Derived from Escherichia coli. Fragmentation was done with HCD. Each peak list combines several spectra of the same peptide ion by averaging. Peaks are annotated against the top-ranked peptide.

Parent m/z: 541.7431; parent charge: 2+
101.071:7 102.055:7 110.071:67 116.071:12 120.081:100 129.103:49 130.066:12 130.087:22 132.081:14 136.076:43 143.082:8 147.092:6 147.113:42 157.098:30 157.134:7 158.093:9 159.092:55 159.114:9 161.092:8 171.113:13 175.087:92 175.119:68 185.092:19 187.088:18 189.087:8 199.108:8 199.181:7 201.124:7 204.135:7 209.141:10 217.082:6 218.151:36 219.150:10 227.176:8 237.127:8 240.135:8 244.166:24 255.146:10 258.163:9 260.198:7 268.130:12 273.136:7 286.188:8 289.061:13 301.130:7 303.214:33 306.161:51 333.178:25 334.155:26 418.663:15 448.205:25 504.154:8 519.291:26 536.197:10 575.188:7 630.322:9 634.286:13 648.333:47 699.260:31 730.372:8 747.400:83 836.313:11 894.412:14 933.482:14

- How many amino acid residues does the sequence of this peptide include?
  The peptide is 9 residues long.

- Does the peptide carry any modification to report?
  Yes, it has deamidation on N6 and deamidation on N7.

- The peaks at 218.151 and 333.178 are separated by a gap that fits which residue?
  The step is 115.027; asparagine (N) with deamidation has residue mass 115.027 and matches it.

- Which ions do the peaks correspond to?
  y1 +K = 147.113 | y2 +A = 218.151 | y3 +N[Deamidated] = 333.178 | y4 +N[Deamidated] = 448.205 | y5 +W = 634.286 | b2 +SP = 185.092 | y1-H2O = 129.103 | y1-NH3 = 130.087 | y2-NH3 = 201.124 | b3-H2O = 268.130 | a2 = 157.098 | immonium Y = 136.076 | immonium W = 159.092 | y2 M+1 = 219.150

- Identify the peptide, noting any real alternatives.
  SPTYWN[Deamidated]N[Deamidated]AK (confidence 0.99)

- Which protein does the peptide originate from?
  Periplasmic oligopeptide-binding protein OppA (oppA, P23843), residues 233 to 241.

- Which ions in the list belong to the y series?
  y1, y2, y3, y4 and y5.

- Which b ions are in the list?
  b2.